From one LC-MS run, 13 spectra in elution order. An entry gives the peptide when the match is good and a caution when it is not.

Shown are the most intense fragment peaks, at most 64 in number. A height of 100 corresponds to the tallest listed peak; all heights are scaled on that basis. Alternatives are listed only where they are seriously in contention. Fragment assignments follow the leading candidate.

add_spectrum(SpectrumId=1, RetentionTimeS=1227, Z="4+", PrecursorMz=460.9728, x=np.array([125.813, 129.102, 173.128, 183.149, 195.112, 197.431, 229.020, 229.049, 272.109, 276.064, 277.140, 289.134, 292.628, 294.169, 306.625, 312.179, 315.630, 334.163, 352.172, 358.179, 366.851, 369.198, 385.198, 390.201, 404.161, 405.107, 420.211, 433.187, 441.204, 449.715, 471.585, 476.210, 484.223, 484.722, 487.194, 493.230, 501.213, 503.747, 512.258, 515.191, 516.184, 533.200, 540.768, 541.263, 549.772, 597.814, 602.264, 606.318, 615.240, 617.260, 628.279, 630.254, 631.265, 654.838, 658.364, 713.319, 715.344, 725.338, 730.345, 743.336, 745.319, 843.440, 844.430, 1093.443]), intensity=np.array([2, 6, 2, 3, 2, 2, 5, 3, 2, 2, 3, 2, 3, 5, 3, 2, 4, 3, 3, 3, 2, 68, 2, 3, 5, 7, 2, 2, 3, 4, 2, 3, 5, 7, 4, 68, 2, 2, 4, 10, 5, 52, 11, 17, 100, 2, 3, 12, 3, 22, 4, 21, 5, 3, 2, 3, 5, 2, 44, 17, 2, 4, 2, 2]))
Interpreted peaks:
m/z 369.198: y(3)
m/z 484.223: y(4)
m/z 628.279: y(6)
m/z 449.715: y(8)^2+
m/z 493.230: y(9)^2+
m/z 549.772: y(10)^2+
m/z 366.851: y(10)^3+
m/z 606.318: y(11)^2+
m/z 654.838: y(12)^2+
m/z 289.134: b(2)
m/z 404.161: b(3)
m/z 533.200: b(4)
m/z 630.254: b(5)
m/z 315.630: b(5)^2+
m/z 743.336: b(6)
m/z 352.172: y(3)-NH3
m/z 441.204: y(8)-NH3^2+
m/z 484.722: y(9)-NH3^2+
m/z 540.768: y(10)-H2O^2+
m/z 541.263: y(10)-NH3^2+
m/z 272.109: b(2)-NH3
m/z 515.191: b(4)-H2O
m/z 306.625: b(5)-H2O^2+
m/z 715.344: a(6)
m/z 276.064: C(+57.02)D internal
m/z 294.169: HR internal
m/z 405.107: C(+57.02)DE internal
Match: KC(+57.02)DEPILSNRSGDHRG, probability 0.99
Calculated mass: 1839.8646 Da | From protein: Phosphatidylethanolamine-binding protein 1 (PEBP1, P30086) | Organism: Homo sapiens

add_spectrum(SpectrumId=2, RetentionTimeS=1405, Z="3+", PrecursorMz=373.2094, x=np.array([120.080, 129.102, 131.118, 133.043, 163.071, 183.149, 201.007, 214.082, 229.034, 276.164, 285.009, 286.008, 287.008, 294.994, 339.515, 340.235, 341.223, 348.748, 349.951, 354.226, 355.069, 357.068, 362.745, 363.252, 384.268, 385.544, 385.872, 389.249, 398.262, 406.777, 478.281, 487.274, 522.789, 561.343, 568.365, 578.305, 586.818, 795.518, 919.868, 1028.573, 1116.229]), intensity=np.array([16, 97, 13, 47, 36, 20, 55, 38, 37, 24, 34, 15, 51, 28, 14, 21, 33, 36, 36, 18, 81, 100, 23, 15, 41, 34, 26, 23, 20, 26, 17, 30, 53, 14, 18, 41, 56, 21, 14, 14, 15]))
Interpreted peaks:
m/z 163.071: y(2)
m/z 362.745: b(6)^2+
m/z 795.518: b(7)
m/z 398.262: b(7)^2+
m/z 478.281: b(8)^2+
m/z 133.043: imm. C(cam)
Match: KVIRNIAC(+57.02)SG, probability 0.90
Calculated mass: 1116.6074 Da | From protein: Glycogen phosphorylase, brain form (PYGB, P11216) | Organism: Homo sapiens

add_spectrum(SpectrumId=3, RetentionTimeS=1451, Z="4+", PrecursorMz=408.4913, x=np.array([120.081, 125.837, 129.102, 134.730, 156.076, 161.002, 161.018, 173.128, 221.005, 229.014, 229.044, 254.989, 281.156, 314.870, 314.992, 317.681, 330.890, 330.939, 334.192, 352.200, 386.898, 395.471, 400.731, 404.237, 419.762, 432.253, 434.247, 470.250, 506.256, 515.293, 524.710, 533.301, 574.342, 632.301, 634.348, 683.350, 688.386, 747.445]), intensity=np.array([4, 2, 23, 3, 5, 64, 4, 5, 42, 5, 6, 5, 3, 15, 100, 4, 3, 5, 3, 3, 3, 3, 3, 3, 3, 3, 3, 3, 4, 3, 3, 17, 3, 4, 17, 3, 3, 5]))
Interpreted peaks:
m/z 432.253: y(3)
m/z 533.301: y(4)
m/z 634.348: y(5)
m/z 317.681: y(5)^2+
m/z 747.445: y(6)
m/z 129.102: y(1)-H2O
m/z 515.293: y(4)-H2O
m/z 334.192: b(6)-NH3^2+
m/z 434.247: b(8)-NH3^2+
m/z 404.237: precursor-NH3^4+
Match: KLQDKATVLTTERK, probability 0.90
Calculated mass: 1629.9414 Da | From protein: Pre-mRNA-processing factor 19 (PRPF19, Q9UMS4) | Organism: Homo sapiens

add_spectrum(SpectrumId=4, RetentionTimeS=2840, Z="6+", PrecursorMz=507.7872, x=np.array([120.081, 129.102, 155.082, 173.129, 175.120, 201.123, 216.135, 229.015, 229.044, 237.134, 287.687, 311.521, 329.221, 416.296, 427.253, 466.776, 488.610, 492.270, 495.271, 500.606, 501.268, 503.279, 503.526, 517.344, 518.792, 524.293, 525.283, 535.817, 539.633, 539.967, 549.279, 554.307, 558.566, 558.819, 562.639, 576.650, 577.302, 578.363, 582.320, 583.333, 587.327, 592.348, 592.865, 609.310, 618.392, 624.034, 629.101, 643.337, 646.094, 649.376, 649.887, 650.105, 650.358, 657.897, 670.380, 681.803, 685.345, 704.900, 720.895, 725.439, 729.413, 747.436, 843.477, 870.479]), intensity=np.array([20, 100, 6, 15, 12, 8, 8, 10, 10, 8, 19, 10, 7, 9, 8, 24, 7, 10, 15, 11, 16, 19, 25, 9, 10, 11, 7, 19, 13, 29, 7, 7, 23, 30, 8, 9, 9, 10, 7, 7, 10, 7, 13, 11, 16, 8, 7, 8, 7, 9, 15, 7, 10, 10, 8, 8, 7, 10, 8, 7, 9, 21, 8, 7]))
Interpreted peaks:
m/z 175.120: y(1)
m/z 416.296: y(3)
m/z 517.344: y(4)
m/z 618.392: y(5)
m/z 747.436: y(6)
m/z 466.776: y(8)^2+
m/z 311.521: y(8)^3+
m/z 524.293: y(9)^2+
m/z 539.633: y(13)^3+
m/z 582.320: y(14)^3+
m/z 216.135: b(2)
m/z 329.221: b(3)
m/z 535.817: b(10)^2+
m/z 649.376: b(12)^2+
m/z 729.413: y(6)-H2O
m/z 704.900: b(13)-NH3^2+
Match: KSIVTLQRGSLNQVQRWDGKETTIKR, probability 0.90
Calculated mass: 3040.6894 Da | From protein: Myelin P2 protein (PMP2, P02689) | Organism: Homo sapiens

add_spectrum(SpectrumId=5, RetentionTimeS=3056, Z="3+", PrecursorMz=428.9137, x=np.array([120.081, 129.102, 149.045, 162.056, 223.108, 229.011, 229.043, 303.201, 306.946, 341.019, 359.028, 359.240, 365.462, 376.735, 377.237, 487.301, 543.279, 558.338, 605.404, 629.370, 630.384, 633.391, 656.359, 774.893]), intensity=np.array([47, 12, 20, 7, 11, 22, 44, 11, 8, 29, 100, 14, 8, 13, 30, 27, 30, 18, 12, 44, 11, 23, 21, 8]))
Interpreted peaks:
m/z 359.240: y(3)
m/z 487.301: y(4)
m/z 558.338: y(5)
m/z 629.370: y(6)
m/z 543.279: b(5)
m/z 656.359: b(6)
Match: KEGDLIAAQARL, probability 0.90
Calculated mass: 1283.7197 Da | From protein: Prelamin-A/C (LMNA, P02545) | Organism: Homo sapiens

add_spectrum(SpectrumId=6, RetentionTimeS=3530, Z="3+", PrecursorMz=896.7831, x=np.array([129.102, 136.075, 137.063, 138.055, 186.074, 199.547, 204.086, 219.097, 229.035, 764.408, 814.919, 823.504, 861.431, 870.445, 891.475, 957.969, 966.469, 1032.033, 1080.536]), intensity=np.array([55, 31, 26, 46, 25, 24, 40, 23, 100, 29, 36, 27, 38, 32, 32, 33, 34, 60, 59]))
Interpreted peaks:
m/z 764.408: y(7)
m/z 1032.033: y(20)^2+
m/z 1080.536: y(21)^2+
m/z 891.475: b(9)
m/z 861.431: y(8)-H2O
Match: KEPSSPPPAPTSSTFGLQDGNLRAPH, probability 0.60; alternatively another sequence or form, probability 0.40

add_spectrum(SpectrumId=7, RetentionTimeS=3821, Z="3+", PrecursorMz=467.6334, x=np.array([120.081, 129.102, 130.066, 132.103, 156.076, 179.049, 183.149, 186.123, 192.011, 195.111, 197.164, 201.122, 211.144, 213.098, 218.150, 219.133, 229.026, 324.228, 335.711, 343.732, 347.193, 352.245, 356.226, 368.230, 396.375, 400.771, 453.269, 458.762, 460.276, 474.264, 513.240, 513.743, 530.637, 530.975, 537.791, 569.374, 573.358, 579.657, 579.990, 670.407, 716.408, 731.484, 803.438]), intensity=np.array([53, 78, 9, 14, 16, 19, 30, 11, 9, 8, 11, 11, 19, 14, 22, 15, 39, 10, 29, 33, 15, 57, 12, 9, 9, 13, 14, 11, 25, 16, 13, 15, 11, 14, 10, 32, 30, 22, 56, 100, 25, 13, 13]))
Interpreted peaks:
m/z 218.150: y(2)
m/z 347.193: y(3)
m/z 460.276: y(4)
m/z 573.358: y(5)
m/z 670.407: y(6)
m/z 335.711: y(6)^2+
m/z 731.484: b(6)
m/z 129.102: y(1)-H2O
m/z 201.122: y(2)-NH3
m/z 324.228: PLI internal
m/z 453.269: PLIE internal
m/z 120.081: imm. F
Match: KIKTLFPLIEAK, probability 0.90
Calculated mass: 1399.8803 Da | From protein: X-ray repair cross-complementing protein 5 (XRCC5, P13010) | Organism: Homo sapiens

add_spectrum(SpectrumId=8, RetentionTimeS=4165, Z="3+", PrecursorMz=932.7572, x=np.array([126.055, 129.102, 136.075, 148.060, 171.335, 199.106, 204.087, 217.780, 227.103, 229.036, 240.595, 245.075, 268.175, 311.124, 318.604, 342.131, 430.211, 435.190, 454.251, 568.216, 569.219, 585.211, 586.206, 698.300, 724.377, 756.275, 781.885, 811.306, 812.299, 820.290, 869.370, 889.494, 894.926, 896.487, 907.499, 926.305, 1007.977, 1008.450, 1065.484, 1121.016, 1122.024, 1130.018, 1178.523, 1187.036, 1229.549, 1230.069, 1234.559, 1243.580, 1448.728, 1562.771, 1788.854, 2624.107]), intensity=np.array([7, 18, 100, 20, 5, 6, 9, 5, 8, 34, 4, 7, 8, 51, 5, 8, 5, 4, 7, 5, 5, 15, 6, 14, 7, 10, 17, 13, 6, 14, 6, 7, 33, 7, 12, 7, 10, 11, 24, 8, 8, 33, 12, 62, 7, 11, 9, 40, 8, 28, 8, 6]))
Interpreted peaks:
m/z 148.060: y(1)
m/z 311.124: y(2)
m/z 907.499: b(8)
m/z 454.251: b(8)^2+
m/z 724.377: b(12)^2+
m/z 1562.771: b(13)
m/z 781.885: b(13)^2+
m/z 1788.854: b(15)
m/z 894.926: b(15)^2+
m/z 1007.977: b(17)^2+
m/z 1065.484: b(18)^2+
m/z 1130.018: b(19)^2+
m/z 1187.036: b(20)^2+
m/z 1243.580: b(21)^2+
m/z 268.175: b(2)-NH3
m/z 889.494: b(8)-H2O
m/z 1121.016: b(19)-H2O^2+
m/z 1178.523: b(20)-NH3^2+
m/z 1234.559: b(21)-H2O^2+
m/z 199.106: PT internal
m/z 227.103: PE internal
m/z 245.075: ED internal
m/z 342.131: EDP internal
m/z 585.211: PEDEN internal
m/z 698.300: PEDENL internal
m/z 136.075: imm. Y
Match: KRPPEPTTPWQEDPEPEDENLYE, probability 0.90
Calculated mass: 2795.2562 Da | From protein: NADH dehydrogenase [ubiquinone] 1 beta subcomplex subunit 11, mitochondrial (NDUFB11, Q9NX14) | Organism: Homo sapiens

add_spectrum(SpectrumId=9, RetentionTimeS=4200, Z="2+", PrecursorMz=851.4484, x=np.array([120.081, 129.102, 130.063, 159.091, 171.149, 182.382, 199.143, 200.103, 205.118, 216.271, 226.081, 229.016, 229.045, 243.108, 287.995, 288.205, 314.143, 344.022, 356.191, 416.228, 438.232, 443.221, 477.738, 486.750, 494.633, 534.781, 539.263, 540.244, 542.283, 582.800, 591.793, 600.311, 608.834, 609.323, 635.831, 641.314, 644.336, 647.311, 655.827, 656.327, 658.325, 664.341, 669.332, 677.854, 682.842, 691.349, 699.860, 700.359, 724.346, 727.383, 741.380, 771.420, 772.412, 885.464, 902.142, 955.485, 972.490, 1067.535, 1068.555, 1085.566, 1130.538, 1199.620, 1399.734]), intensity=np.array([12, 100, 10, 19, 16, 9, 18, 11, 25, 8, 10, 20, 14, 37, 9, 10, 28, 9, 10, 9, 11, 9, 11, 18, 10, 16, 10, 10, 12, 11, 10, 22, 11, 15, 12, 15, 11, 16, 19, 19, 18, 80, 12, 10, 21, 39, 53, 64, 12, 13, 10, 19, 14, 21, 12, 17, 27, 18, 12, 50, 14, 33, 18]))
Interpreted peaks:
m/z 205.118: y(2)
m/z 416.228: b(3)
m/z 658.325: b(5)
m/z 771.420: b(6)
m/z 885.464: b(7)
m/z 972.490: b(8)
m/z 486.750: b(8)^2+
m/z 1085.566: b(9)
m/z 1199.620: b(10)
m/z 600.311: b(10)^2+
m/z 664.341: b(11)^2+
m/z 699.860: b(12)^2+
m/z 641.314: b(5)-NH3
m/z 477.738: b(8)-H2O^2+
m/z 1068.555: b(9)-NH3
m/z 534.781: b(9)-NH3^2+
m/z 591.793: b(10)-NH3^2+
m/z 655.827: b(11)-NH3^2+
m/z 691.349: b(12)-NH3^2+
m/z 171.149: VV-CO internal
m/z 199.143: VV internal
m/z 200.103: QA internal
m/z 243.108: NQ internal
m/z 314.143: NQA internal
m/z 356.191: NQL internal
m/z 443.221: QLNS internal
m/z 159.091: imm. W
m/z 656.327: b(11)-NH3^2+ isotope
m/z 700.359: b(12)^2+ isotope
Match: KWTNQLNSLNQAVVS, probability 0.99
Calculated mass: 1700.8846 Da | From protein: COP9 signalosome complex subunit 2 (COPS2, P61201) | Organism: Homo sapiens

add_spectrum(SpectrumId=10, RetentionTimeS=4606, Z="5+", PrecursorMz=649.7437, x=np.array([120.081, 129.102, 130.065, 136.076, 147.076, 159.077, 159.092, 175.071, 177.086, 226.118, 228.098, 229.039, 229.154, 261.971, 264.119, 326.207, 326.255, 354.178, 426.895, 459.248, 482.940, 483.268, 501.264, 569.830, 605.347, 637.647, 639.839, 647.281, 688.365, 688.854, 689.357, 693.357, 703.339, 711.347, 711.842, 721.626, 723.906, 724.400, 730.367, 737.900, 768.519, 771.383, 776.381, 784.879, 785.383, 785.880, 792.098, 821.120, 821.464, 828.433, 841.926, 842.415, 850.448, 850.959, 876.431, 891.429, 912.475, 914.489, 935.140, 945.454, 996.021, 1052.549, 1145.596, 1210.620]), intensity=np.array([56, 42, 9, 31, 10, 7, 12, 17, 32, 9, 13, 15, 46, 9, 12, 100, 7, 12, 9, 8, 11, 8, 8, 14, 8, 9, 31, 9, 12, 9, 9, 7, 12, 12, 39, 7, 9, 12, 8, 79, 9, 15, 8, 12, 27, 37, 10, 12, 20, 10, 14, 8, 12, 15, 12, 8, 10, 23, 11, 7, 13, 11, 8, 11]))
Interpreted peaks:
m/z 229.154: y(2)
m/z 326.207: y(3)
m/z 639.839: b(11)^2+
m/z 426.895: b(11)^3+
m/z 688.365: b(12)^2+
m/z 459.248: b(12)^3+
m/z 737.900: b(13)^2+
m/z 850.448: b(15)^2+
m/z 914.489: b(16)^2+
m/z 996.021: b(17)^2+
m/z 1052.549: b(18)^2+
m/z 1145.596: b(19)^2+
m/z 354.178: PQQ internal
m/z 136.076: imm. Y
m/z 159.092: imm. W
Match: KLLLHC(+57.02)EGRGNPVPQQYLWEKEGSVPPL, probability 0.90
Calculated mass: 3243.6863 Da | From protein: Cell adhesion molecule 3 (CADM3, Q8N126) | Organism: Homo sapiens

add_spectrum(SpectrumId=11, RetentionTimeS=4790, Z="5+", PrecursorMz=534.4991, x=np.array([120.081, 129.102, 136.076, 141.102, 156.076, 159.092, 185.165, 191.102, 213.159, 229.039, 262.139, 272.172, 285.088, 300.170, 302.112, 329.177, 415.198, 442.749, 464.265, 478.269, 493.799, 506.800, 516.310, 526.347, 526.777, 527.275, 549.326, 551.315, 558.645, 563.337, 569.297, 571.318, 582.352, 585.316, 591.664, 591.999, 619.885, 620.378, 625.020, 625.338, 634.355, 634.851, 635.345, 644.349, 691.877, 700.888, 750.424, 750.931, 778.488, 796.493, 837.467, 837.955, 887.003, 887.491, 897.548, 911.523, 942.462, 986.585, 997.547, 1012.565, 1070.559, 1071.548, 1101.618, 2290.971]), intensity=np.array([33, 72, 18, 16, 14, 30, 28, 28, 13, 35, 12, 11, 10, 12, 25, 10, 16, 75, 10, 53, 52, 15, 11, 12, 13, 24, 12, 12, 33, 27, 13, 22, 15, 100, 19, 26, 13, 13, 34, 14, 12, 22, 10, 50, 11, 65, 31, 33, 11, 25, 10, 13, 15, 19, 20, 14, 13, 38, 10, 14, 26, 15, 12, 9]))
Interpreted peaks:
m/z 191.102: y(2)
m/z 986.585: y(9)
m/z 493.799: y(9)^2+
m/z 1101.618: y(10)
m/z 551.315: y(10)^2+
m/z 644.349: y(11)^2+
m/z 700.888: y(12)^2+
m/z 750.424: y(13)^2+
m/z 526.347: b(5)
m/z 442.749: b(9)^2+
m/z 478.269: b(10)^2+
m/z 1070.559: b(11)
m/z 585.316: b(12)^2+
m/z 634.851: b(13)^2+
m/z 516.310: y(5)-NH3
m/z 635.345: y(11)-H2O^2+
m/z 691.877: y(12)-H2O^2+
m/z 526.777: b(11)-H2O^2+
m/z 527.275: b(11)-NH3^2+
m/z 185.165: VI-CO internal
m/z 213.159: VI internal
m/z 300.170: IW internal
m/z 302.112: WD internal
m/z 415.198: IWD internal
m/z 159.092: imm. W
m/z 750.931: y(13)^2+ isotope
Match: KGRIAVGSDADVVIWDPDKLKTITA, probability 0.90
Calculated mass: 2667.4596 Da | From protein: Dihydropyrimidinase-related protein 1 (CRMP1, Q14194) | Organism: Homo sapiens

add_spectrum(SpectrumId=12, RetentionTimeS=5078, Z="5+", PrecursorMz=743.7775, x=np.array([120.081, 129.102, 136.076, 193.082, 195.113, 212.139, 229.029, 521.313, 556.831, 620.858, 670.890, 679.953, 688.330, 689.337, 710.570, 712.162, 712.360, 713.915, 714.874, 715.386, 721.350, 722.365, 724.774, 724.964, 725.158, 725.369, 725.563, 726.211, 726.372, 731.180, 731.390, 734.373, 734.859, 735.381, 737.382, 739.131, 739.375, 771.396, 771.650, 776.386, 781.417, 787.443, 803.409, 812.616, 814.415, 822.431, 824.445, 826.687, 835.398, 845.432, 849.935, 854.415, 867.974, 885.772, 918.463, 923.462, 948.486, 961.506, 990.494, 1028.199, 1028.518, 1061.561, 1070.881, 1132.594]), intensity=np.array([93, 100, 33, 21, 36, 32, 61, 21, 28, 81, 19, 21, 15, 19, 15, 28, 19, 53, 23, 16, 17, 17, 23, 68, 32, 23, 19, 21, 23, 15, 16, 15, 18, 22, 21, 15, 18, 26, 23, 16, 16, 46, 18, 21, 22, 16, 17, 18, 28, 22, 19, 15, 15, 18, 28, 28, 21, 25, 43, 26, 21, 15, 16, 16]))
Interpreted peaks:
m/z 521.313: y(9)^2+
m/z 556.831: y(10)^2+
m/z 620.858: y(11)^2+
m/z 713.915: y(13)^2+
m/z 787.443: y(14)^2+
m/z 688.330: b(6)
m/z 835.398: b(7)
m/z 948.486: b(8)
m/z 1061.561: b(9)
m/z 715.386: y(6)-NH3
m/z 212.139: b(2)-H2O
m/z 120.081: imm. F
m/z 136.076: imm. Y
Match: KTNTNEFLIDVDKGENYC(+57.02)FSVQAVIPSRTVNR, probability 0.90
Calculated mass: 3713.8472 Da | From protein: Tissue factor (F3, P13726) | Organism: Homo sapiens

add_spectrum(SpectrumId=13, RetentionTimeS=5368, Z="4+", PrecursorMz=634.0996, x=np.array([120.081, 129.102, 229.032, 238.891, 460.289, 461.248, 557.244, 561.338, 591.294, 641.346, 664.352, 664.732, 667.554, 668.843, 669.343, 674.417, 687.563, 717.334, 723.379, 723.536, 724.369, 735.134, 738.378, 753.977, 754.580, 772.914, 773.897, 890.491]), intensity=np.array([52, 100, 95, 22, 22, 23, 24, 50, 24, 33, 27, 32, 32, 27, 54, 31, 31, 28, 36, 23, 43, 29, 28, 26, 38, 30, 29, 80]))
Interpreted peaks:
m/z 460.289: y(4)
m/z 561.338: y(5)
m/z 674.417: y(6)
m/z 890.491: y(8)
m/z 723.379: b(12)^2+
m/z 772.914: b(13)^2+
m/z 641.346: b(11)-NH3^2+
Match: KLKEPSIKC(+57.02)VDM(+15.99)VVSELTATIR, probability 0.90
Calculated mass: 2532.3655 Da | From protein: Isoform 2 of Dynamin-1 (DNM1, Q05193-2) | Organism: Homo sapiens

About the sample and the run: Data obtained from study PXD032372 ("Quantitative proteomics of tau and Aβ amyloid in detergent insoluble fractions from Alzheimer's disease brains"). Source organism: Homo sapiens. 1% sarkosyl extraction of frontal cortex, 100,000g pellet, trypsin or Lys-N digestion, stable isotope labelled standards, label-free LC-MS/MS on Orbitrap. Sample details: material: frontal cortex; clinical group: Alzheimer's disease. The protein sample was treated with Lys-N for digestion. Which instrument and fragmentation? Orbitrap Eclipse and HCD.